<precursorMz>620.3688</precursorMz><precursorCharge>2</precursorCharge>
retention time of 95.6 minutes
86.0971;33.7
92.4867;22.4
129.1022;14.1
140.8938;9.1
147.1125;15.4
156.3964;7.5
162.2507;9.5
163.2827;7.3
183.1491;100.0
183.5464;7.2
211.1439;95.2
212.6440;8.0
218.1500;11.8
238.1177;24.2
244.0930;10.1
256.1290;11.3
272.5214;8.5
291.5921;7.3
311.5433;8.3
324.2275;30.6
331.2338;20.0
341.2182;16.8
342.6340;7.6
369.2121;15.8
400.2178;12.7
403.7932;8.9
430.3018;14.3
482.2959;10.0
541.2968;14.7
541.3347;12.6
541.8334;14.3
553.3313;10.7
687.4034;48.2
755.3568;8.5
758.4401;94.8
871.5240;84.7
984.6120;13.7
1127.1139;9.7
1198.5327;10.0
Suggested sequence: ASPLLAGAEVLAK (0.99)
Modified residues: none
Chemical formula: C56H98N14O17
Monoisotopic mass: 1238.7234 Da
Precursor error: -0.3 ppm
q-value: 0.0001
Protein: Neutral cholesterol ester hydrolase 1 (nceh1a, A0A671WPV2)
Residues: 331-343
Neutral mass: 1238.723 Da
Stretches of unproven order: A1-S2, G7-E9
Peak annotations:
y1 147.1125
y2 218.1500
y3 331.2338
y4 430.3018
y7 687.4034
y8 758.4401
y9 871.5240
y10 984.6120
y11^2+ 541.3347
b3 256.1290
b4 369.2121
b5 482.2959
b6 553.3313
y1-H2O 129.1022
b3-H2O 238.1177
a4 341.2182
internal PL-CO 183.1491
internal PL 211.1439
internal PLL 324.2275
Imm-L/I 86.0971
y11^2+ isotope 541.8334

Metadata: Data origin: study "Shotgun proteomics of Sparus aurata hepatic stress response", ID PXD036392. The origin of the sample is Sparus aurata. Cleaved with trypsin. MS used: Q Exactive.